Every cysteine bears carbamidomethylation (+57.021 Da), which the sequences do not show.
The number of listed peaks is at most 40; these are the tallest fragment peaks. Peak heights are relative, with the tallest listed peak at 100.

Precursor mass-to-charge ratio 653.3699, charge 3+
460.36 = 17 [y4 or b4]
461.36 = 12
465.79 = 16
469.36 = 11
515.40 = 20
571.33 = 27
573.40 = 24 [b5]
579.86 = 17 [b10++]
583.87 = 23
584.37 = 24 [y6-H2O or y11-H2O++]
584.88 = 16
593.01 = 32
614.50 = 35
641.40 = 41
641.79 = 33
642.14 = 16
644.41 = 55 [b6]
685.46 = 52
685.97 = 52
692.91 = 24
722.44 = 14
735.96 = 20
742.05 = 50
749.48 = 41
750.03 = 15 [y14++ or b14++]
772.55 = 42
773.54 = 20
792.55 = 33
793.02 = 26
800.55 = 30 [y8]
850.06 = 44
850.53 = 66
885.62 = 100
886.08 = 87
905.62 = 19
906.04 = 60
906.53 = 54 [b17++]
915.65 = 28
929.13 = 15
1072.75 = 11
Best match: MSLKLAEKEQVVAALQ[Deamidated]AK
Assignment confidence: 0.45
Other contenders: none of these, probability 0.55
Measured neutral mass: 1957.088 Da

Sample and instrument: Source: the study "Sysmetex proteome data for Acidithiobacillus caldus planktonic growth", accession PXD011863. Biological source: Acidithiobacillus caldus. Cells pelleted, proteins acetone-precipitated, urea/thiourea dissolved, reduced, alkylated, digested with LysC and trypsin, STAGE-tip cleanup; nanoUPLC HSS T3 C18, 180 min gradient, LTQ Orbitrap Elite positive mode, CID ion-trap MS/MS. Sample details: material: planktonic cells. Enzyme used for proteolysis: trypsin. Instrument: LTQ Orbitrap Elite. Fragments were measured at unit resolution, so match them within 0.5 m/z.